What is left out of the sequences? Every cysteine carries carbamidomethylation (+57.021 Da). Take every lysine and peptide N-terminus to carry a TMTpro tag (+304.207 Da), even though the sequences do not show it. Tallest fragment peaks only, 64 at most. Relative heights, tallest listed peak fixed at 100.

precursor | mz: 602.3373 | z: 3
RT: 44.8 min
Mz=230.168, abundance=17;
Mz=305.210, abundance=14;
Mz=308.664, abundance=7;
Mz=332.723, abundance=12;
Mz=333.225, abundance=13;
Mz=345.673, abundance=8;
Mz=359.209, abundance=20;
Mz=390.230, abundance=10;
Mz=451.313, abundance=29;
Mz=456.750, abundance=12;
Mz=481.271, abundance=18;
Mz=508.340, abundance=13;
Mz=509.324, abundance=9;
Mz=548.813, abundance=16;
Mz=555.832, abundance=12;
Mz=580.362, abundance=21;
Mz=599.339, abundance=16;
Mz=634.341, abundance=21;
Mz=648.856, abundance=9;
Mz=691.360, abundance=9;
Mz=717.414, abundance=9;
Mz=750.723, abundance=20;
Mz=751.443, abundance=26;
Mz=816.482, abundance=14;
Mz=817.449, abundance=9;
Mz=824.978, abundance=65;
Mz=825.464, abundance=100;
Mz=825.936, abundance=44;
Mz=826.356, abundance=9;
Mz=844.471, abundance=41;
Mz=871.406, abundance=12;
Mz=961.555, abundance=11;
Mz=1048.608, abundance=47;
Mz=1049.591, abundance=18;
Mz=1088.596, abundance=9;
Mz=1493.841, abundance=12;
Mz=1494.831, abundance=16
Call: GSQGPLPFHEK
Probability: 0.99
Precursor error: -12.6 ppm
Backbone bonds with an ion: 5 of 10
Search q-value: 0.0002
Source protein: Mitochondrial dicarboxylate carrier (SLC25A10, Q9UBX3)
Protein positions: 92-102
Precursor neutral mass: 1803.990 Da
Order not shown by the fragments: G1-G4, P5-L6, P7-F8
Ions assigned:
451.313,y1
580.362,y2
717.414,y3
359.209,y3²⁺
961.555,y5
481.271,y5²⁺
634.341,b4
844.471,b6
1088.596,b8
816.482,a6
305.210,tag ion

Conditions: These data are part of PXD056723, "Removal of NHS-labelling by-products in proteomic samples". The study covers Homo sapiens and Bos taurus. Sample conditions: strain: Expi293; material: cell line tryptic peptides; treatment: Tris quench. Protein digestion was performed with trypsin. Which instrument and fragmentation? Orbitrap Ascend and HCD.